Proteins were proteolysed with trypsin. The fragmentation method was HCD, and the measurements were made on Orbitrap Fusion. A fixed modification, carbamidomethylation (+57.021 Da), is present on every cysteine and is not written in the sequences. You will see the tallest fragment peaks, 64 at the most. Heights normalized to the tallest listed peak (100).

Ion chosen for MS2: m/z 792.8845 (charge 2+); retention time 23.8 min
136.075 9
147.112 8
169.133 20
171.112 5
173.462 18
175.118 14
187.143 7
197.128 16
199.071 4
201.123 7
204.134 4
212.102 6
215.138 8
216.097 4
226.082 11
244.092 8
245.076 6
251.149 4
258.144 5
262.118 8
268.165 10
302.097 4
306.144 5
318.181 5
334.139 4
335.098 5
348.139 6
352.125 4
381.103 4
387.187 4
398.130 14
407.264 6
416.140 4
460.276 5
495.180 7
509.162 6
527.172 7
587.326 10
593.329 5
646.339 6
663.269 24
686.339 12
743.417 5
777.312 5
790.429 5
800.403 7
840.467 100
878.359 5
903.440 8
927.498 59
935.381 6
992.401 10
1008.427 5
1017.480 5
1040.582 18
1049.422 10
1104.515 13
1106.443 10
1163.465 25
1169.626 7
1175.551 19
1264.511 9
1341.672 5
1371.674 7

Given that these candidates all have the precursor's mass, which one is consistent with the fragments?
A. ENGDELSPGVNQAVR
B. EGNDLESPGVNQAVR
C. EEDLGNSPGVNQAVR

Result: A, ENGDELSPGVNQAVR. b and y ion matches: 10 for A, 7 for B and 5 for C.

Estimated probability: 99%
Matched peaks:
y1 175.12
a2 216.10
b2-H2O 226.08
b2 244.09
int. GDE 302.10
b4-H2O 398.13
b4 416.14
b5-H2O 527.17
y5 587.33
y7 743.42
y8 840.47
y9 927.50
y10 1040.58
y11 1169.63
y13 1341.67